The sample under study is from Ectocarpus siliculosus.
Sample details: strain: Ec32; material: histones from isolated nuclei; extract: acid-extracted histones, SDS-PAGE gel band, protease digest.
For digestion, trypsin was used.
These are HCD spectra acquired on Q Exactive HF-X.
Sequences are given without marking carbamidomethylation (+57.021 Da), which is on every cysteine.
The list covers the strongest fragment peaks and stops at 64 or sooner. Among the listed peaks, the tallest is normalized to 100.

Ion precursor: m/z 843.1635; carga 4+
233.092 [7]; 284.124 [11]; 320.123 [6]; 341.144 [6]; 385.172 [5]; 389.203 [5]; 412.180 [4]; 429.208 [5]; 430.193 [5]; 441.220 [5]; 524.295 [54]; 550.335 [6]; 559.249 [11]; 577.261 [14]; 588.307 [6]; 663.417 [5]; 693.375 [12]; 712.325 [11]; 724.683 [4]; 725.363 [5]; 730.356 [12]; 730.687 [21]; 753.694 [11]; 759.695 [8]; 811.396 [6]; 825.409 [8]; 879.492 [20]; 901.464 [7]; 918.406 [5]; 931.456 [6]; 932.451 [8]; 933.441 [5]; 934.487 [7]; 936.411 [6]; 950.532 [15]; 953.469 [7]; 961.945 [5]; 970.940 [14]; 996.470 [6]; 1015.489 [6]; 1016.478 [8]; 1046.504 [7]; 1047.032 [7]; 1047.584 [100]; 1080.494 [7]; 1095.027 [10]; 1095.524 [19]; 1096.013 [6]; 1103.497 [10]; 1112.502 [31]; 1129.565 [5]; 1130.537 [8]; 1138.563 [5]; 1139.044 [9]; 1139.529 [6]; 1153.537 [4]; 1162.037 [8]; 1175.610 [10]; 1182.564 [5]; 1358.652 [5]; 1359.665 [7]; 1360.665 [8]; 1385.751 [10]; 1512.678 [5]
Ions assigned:
- y5, 550.335
- y6 +I, 663.417
- y8 +SE, 879.492
- y9 +A, 950.532
- y10 +P, 1047.584
- y10++, 524.295
- b4, 430.193
- b5 +F, 577.261
- b13, 1512.678
- b18++, 970.940
- b21++ +PAD, 1112.502
- b22++ +V, 1162.037
- b4-H2O, 412.180
- b5-H2O, 559.249
- b21-H2O++, 1103.497
- PAD internal, 284.124
- DAGP internal, 341.144
- PASE internal, 385.172
Best hit: EGDKFPM(ox)DSTFQIKGDAGPADVPASEIFAGKK 0.90
Mods: oxidation on M7 | Elemental formula: C149H229N37O50S | Theoretical neutral mass: 3368.6235 Da | Precursor mass error: +0.4 ppm | Intensity explained: 48% | Bond coverage: 10 of 31 | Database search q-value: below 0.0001 | Protein match: Peroxyredoxin (PRX5, D8LG20) | Location: 49-80 | Order not fixed by the main ion series: E1-K4, P6-I13, K14-G18, P19-D21, S25-E26, F28-K32